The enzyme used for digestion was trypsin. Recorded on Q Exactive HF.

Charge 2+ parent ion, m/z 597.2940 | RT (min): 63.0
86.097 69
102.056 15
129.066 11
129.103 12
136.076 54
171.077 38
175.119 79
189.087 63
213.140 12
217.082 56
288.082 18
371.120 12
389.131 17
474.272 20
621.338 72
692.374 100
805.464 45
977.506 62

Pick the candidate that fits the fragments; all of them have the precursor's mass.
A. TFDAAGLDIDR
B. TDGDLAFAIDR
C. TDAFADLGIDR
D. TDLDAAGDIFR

Choose B, TDGDLAFAIDR. Matched fragment ions of the b and y series: 1 for A, 8 for B, 3 for C and 3 for D.

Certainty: very high
Fragment annotation: 692.374 is y6, 175.119 is y1, 621.338 is y5, 86.097 is L/I immonium, 189.087 is a2, 977.506 is y9, 217.082 is b2, 805.464 is y7, 474.272 is y4, 288.082 is int. DGD, 389.131 is b4, 371.120 is b4-H2O